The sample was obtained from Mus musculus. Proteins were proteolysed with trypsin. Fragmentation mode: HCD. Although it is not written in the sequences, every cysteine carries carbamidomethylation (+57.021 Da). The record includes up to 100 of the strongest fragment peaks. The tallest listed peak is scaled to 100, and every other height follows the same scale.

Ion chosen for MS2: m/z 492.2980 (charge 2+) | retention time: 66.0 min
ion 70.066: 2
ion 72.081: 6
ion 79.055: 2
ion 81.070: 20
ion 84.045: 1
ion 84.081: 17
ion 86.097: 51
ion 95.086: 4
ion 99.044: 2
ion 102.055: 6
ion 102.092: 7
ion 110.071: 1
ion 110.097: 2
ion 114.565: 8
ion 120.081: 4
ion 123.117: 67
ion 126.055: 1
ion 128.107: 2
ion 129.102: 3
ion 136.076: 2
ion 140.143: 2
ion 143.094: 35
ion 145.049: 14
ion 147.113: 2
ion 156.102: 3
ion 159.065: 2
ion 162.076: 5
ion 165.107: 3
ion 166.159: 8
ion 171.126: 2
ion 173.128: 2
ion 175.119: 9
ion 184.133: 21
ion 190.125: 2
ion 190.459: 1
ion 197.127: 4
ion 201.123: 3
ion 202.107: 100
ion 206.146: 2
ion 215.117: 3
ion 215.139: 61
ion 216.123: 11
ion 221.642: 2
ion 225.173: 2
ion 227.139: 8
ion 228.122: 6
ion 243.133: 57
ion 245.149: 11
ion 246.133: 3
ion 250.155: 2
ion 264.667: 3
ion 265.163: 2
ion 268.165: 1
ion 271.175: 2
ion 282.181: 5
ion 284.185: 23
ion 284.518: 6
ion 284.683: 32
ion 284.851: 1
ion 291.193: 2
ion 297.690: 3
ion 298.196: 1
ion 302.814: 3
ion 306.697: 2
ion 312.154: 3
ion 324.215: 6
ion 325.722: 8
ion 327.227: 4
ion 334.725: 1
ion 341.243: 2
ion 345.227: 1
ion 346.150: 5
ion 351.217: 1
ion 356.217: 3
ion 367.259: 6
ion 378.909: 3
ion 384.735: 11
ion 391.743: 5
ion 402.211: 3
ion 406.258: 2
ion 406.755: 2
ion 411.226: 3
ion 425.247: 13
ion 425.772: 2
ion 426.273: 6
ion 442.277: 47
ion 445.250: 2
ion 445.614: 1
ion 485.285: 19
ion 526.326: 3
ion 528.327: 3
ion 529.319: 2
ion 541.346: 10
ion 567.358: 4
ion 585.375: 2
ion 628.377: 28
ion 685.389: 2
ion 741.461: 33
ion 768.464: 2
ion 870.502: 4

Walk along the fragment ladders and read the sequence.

The precursor, m/z 492.2980 with charge state 2+, has neutral mass 982.581 Da.

Here is the y series, read from the C-terminus and starting from water plus a proton (19.018):
y1 175.119: +156.101 = R
y3 345.227: +170.108 = possibly A + V, or G + L/I (order not shown)
y4 442.277: +97.050 = P
y5 541.346: +99.069 = V
y6 628.377: +87.031 = S
y7 741.461: +113.084 = L/I
y8 870.502: +129.041 = E
From the final y ion to the whole peptide (MH+): 113.09 = L/I

Reading from the N-terminal end, the b series starts at a proton (1.007):
b2 243.133: +242.126 = possibly E + L/I, or K + N (order not shown)
b3 356.217: +113.084 = L/I

What the steps support is LELSVP[170.108 Da]R; they leave the rest open. Each L may be isoleucine.

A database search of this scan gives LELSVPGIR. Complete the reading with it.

170.108 = GI (calculated 170.106)
The whole peptide comes to 982.581 Da, against 982.581 measured.

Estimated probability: 99%
Fragment annotation:
* 70.066 = immonium P
* 72.081 = immonium V
* 84.045 = immonium E-H2O
* 86.097 = immonium L/I
* 102.055 = immonium E
* 175.119 = y1
* 215.139 = a2
* 221.642 = y4++
* 243.133 = b2
* 268.165 = int(PGI)
* 271.175 = y5++
* 345.227 = y3
* 356.217 = b3
* 442.277 = y4
* 541.346 = y5
* 628.377 = y6
* 741.461 = y7
* 870.502 = y8